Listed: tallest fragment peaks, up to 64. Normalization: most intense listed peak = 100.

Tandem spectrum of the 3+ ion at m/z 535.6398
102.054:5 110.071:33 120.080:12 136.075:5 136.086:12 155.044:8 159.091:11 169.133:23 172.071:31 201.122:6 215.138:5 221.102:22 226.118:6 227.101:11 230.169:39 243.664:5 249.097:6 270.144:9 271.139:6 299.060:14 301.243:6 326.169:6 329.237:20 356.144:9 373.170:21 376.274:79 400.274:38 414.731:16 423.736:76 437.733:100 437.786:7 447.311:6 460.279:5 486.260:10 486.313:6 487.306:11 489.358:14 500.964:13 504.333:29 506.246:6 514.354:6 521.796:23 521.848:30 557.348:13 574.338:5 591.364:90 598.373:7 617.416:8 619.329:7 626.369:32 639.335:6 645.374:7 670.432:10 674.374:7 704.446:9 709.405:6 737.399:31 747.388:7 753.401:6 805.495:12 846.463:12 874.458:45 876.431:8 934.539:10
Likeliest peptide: GNVSTVIETISQK(+229.16) [99%]
Chemical formula: C66[13C]4H122N17[15N]O24 | Monoisotopic mass: 1603.8984 Da | Bonds covered: 8 of 12 | From protein: Acyl-CoA dehydrogenase family member 9 (ACAD9, A0ABI7WV24) | Organism: Felis catus | Stretches of unproven order: G1-N2, S4-I7
Labelled peaks: 591.364 -> y3 | 376.274 -> y1 | 230.169 -> intact tag | 172.071 -> b2 | 504.333 -> y2 | 805.495 -> y5 | 487.306 -> y2-NH3 | 934.539 -> y6 | 704.446 -> y4 | 155.044 -> b2-NH3 | 271.139 -> b3 | 574.338 -> y3-NH3 | 102.054 -> E immonium

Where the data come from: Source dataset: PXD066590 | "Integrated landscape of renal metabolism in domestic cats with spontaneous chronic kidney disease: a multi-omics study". Biological source: Felis catus. Recorded for this sample: material: kidney cortex. The proteins underwent trypsin digestion. MS instrument: Orbitrap Fusion Lumos.